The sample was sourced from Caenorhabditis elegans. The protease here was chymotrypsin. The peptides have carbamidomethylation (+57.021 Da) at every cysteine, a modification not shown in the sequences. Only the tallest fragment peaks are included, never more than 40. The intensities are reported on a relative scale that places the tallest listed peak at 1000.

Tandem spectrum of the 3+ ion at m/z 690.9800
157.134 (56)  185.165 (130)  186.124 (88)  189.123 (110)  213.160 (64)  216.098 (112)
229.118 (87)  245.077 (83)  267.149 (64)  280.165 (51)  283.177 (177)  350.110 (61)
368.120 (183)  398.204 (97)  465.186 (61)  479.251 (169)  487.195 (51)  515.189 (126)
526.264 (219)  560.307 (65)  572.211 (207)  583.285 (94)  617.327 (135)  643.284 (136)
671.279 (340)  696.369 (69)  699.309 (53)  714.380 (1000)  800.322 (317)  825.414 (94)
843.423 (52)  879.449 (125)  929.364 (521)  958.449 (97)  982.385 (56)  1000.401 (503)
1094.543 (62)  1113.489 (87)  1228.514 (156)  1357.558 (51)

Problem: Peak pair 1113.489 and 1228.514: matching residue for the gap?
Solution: Taking the difference yields 115.025, in agreement with aspartate (D), residue mass 115.027.

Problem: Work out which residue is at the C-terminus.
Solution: Leucine or isoleucine, L/I.

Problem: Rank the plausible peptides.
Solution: DDHFGVEEALDEPGKDGAGL (99%)

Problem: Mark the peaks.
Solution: 714.380 y8 | 929.364 b8 | 1000.401 b9 | 671.279 b6 | 800.322 b7 | 526.264 PGKDGA internal | 572.211 b5 | 368.120 b3 | 283.177 PGK internal | 1228.514 b11 | 643.284 a6 | 617.327 y7 | 515.189 b4 | 189.123 y2 | 958.449 y10 | 398.204 PGKD internal | 825.414 y9-H2O | 186.124 GK internal | 229.118 VE internal | 1113.489 b10 | 245.077 DE internal | 696.369 y8-H2O | 560.307 y6 | 350.110 b3-H2O | 465.186 b8(2+) | 982.385 b9-H2O | 843.423 y9 | 1357.558 b12 | 487.195 a4

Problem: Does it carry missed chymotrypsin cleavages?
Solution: The count is 2, after F4 and L10.